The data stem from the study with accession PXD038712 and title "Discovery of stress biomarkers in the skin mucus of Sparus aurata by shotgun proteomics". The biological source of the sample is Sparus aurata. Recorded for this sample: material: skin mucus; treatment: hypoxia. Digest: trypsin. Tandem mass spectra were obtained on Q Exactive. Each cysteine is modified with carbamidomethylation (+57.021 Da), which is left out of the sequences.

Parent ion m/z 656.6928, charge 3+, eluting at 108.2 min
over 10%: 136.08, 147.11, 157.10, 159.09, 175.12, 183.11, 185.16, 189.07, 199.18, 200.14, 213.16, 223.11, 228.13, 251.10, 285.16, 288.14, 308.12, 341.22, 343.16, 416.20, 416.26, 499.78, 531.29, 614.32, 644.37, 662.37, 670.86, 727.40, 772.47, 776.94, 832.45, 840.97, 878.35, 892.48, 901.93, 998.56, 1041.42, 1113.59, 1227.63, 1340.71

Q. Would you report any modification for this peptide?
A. Negative.

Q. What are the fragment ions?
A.
- 157.10: internal GV
- 175.12: y1
- 185.16: internal VI-CO
- 189.07: b2
- 200.14: internal VQ-CO
- 213.16: internal VI
- 228.13: internal VQ
- 285.16: internal GVQ
- 288.14: b3
- 341.22: internal QVI
- 343.16: internal IND
- 416.20: b4
- 416.26: y3
- 499.78: y8++
- 531.29: y4
- 614.32: y10++
- 644.37: y5
- 670.86: y11++
- 727.40: y12++
- 772.47: y6
- 776.94: y13++
- 832.45: y14-NH3++
- 840.97: y14++
- 998.56: y8
- 1113.59: y9
- 1227.63: y10
- 1340.71: y11

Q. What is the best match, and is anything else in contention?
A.
1. MGVQVIINDPEKLDQIR, confident

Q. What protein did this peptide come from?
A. T-complex protein 1 subunit alpha (TCP1, A0A671UZ95), residues 251 to 267.

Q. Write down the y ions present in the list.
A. y1, y3, y4, y5, y6, y8, y9, y10, y11, y12, y13 and y14.

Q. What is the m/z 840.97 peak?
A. m/z 840.97 is identified as y14++, representing the last 14 residues (QVIINDPEKLDQIR), charge 2+.

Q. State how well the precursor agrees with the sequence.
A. Theoretical m/z = 656.6909, thus error = +2.8 ppm.